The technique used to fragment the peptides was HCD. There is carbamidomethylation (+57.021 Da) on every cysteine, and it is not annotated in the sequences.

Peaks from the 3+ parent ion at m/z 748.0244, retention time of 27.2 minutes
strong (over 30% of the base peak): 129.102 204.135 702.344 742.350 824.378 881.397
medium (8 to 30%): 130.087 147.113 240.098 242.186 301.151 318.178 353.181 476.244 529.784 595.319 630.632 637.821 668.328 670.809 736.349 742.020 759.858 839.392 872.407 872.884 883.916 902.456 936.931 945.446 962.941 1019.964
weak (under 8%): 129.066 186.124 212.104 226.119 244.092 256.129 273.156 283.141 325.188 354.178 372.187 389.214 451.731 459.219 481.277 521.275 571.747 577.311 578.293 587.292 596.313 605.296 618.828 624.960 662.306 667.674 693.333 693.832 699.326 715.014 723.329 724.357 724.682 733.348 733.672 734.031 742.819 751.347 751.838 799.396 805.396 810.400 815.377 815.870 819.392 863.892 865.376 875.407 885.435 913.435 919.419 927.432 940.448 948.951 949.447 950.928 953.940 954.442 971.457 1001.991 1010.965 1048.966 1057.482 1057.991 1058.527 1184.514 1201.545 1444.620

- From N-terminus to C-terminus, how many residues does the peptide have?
  20 amino acid residues.

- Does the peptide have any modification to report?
  Yes, the peptide is modified: cyclisation to pyroglutamate on the N-terminus.

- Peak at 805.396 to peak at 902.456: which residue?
  With a residue mass of 97.053, proline (P) matches the gap of 97.060.

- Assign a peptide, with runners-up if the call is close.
  1. [Gln->pyro-Glu]-QQLKNEDETDRPSLESANGK	0.99

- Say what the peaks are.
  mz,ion
147.113,y1
204.135,y2
318.178,y3
389.214,y4
476.244,y5
605.296,y6
805.396,y8
902.456,y9
451.731,y9^2+
529.784,y10^2+
587.292,y11^2+
637.821,y12^2+
702.344,y13^2+
759.858,y14^2+
824.378,y15^2+
881.397,y16^2+
945.446,y17^2+
630.632,y17^3+
1001.991,y18^2+
668.328,y18^3+
240.098,b2
353.181,b3
481.277,b4
595.319,b5
724.357,b6
839.392,b7
1184.514,b10
670.809,b11^2+
819.392,b14^2+
883.916,b15^2+
927.432,b16^2+
962.941,b17^2+
1019.964,b18^2+
129.102,y1-H2O
130.087,y1-NH3
186.124,y2-H2O
301.151,y3-NH3
372.187,y4-NH3
459.219,y5-NH3
885.435,y9-NH3
521.275,y10-NH3^2+
693.333,y13-H2O^2+
693.832,y13-NH3^2+
751.347,y14-NH3^2+
815.377,y15-H2O^2+
815.870,y15-NH3^2+
872.407,y16-H2O^2+
872.884,y16-NH3^2+
936.931,y17-NH3^2+
577.311,b5-H2O
578.293,b5-NH3
354.178,b6-NH3^2+
810.400,b14-H2O^2+
875.407,b15-NH3^2+
953.940,b17-H2O^2+
954.442,b17-NH3^2+
1010.965,b18-H2O^2+
212.104,a2
325.188,a3
742.020,p-H2O^3+
742.350,p-NH3^3+
242.186,internal-LK
244.092,internal-NE